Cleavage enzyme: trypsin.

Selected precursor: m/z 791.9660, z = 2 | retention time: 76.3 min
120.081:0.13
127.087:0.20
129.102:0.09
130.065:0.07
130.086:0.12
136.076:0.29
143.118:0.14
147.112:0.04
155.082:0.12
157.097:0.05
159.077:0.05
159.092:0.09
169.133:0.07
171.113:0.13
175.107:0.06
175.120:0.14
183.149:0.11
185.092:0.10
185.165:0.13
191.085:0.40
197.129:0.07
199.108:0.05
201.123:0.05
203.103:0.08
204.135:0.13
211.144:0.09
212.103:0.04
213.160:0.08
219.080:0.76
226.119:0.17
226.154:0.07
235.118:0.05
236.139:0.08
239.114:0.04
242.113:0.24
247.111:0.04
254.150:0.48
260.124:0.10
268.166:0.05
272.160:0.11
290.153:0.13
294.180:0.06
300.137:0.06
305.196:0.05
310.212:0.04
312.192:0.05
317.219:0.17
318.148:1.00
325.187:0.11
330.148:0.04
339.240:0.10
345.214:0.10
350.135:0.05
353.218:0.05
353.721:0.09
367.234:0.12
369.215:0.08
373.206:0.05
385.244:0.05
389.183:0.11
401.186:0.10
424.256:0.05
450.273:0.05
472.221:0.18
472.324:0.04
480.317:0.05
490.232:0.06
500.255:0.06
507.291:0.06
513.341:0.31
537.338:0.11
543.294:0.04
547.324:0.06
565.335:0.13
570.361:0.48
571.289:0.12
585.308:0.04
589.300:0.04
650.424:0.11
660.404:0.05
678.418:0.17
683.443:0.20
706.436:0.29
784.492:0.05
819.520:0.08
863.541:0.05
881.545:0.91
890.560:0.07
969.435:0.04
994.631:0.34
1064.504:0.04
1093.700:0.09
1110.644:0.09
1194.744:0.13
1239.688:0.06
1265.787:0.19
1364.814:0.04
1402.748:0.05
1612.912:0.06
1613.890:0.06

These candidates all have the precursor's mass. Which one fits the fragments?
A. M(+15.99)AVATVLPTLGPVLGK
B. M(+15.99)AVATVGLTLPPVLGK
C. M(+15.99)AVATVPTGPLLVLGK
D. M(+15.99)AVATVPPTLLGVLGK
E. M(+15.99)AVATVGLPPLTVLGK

Candidate A. Count of matched b and y ions: 17 for A, 13 for B, 12 for C, 13 for D and 12 for E.

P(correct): 99%
Ion assignments: 129.102 is y(1)-H2O; 130.086 is y(1)-NH3; 143.118 is int AV-CO; 147.112 is y(1); 155.082 is b(2)-CH4SO; 169.133 is int PV-CO; 171.113 is int AV; 183.149 is int LP-CO; 185.165 is int VL-CO; 191.085 is a(2); 197.129 is int PV; 199.108 is int PT; 201.123 is int TV; 204.135 is y(2); 211.144 is int LP; 213.160 is int VL; 219.080 is b(2); 254.150 is b(3)-CH4SO; 268.166 is int LGP; 272.160 is int VAT; 290.153 is a(3); 294.180 is int LPT-H2O; 300.137 is b(3)-H2O; 310.212 is int VLP; 312.192 is int LPT; 317.219 is y(3); 318.148 is b(3); 325.187 is b(4)-CH4SO; 367.234 is int LGPV; 369.215 is int PTLG; 385.244 is int ATVL; 389.183 is b(4); 472.221 is b(5)-H2O; 490.232 is b(5); 513.341 is y(5); 565.335 is int PTLGPV; 570.361 is y(6); 571.289 is b(6)-H2O; 589.300 is b(6); 683.443 is y(7); 784.492 is y(8); 863.541 is y(9)-H2O; 881.545 is y(9); 994.631 is y(10); 1093.700 is y(11); 1194.744 is y(12); 1265.787 is y(13)
Probable second peptide in the scan: TTGIVLDSGDGVTHTVPIYEGYALPHAILR (4+), giving 175.120 is y(1); 203.103 is b(2); 260.124 is b(3); 373.206 is b(4); 472.324 is y(4); 706.436 is y(6); 819.520 is y(7); 890.560 is y(8); 1110.644 is y(10); 1239.688 is y(11); 1402.748 is y(12)